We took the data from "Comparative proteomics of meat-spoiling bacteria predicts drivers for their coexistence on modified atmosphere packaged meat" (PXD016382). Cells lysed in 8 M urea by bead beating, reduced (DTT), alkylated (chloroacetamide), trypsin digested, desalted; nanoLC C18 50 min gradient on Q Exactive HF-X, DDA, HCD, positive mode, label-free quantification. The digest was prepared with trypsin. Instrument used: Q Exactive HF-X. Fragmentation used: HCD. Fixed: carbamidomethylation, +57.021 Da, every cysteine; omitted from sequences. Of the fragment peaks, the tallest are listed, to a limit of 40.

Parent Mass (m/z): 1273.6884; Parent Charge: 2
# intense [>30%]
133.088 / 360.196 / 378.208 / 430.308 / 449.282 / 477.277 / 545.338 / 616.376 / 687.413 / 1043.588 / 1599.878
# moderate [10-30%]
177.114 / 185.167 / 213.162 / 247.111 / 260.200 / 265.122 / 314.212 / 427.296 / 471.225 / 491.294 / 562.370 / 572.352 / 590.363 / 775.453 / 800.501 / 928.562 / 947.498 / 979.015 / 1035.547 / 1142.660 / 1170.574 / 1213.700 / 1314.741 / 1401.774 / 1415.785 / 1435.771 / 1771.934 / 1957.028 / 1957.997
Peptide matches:
* YTLVIGQGDPTSTAVDQLAAN[Deamidated]GIIK, 99%
Matched intensity: 87%
Bonds covered: 18 of 24
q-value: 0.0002
Order not fixed by the main ion series: Y1-T2, G6-Q7, G8-D9, P10-T11, G22-I23, I24-K25
Matched peaks:
260.20: y2 +IK
430.31: y4 +GI
545.34: y5 +N[Deamidated]
616.38: y6 +A
687.41: y7 +A
800.50: y8 +L
928.56: y9 +Q
1043.59: y10 +D
1142.66: y11 +V
1213.70: y12 +A
1314.74: y13 +T
1401.77: y14 +S
1599.88: y16 +PT
1771.93: y18 +GD
1957.03: y20 +GQ
979.02: y20 2+
1035.55: y21 2+ +I
265.12: b2 +YT
378.21: b3 +L
477.28: b4 +V
590.36: b5 +I
775.45: b7 +GQ
947.50: b9 +GD
247.11: b2-H2O
360.20: b3-H2O
572.35: b5-H2O
449.28: a4
562.37: a5
185.17: internal-LV-CO
213.16: internal-LV
314.21: internal-TLV
427.30: internal-TLVI